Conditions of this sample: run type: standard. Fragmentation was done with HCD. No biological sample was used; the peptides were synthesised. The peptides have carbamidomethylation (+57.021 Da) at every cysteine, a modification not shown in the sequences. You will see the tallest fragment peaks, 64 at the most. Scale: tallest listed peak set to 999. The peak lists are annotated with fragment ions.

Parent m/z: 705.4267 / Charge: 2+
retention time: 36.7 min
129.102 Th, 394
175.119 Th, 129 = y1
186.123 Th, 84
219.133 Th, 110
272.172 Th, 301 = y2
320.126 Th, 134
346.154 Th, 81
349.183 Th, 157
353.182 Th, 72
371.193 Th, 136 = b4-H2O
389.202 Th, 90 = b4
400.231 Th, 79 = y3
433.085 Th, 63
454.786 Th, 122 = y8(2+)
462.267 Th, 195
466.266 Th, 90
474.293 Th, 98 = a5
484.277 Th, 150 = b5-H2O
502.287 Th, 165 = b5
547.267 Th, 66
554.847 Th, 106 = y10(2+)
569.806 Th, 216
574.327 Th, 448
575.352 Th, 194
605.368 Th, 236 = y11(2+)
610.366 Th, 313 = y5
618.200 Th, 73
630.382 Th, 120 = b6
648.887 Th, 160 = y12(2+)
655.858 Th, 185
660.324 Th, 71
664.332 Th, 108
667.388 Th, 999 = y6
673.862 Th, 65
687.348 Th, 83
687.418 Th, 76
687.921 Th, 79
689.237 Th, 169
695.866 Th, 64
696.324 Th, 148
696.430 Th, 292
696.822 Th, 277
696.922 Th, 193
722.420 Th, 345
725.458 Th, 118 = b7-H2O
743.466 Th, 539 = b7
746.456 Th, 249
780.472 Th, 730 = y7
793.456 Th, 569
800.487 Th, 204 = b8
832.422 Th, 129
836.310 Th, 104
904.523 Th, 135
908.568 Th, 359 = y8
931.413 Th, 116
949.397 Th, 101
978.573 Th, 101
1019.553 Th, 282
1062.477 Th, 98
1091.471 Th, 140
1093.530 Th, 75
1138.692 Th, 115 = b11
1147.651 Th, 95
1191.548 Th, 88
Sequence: LSTSLKLGPLQPR - 99%
Modified residues: none; Formula: C63H112N18O18; Precursor mass error: -1.0 ppm; Matched intensity: 44%; Stretches of unproven order: P9-L10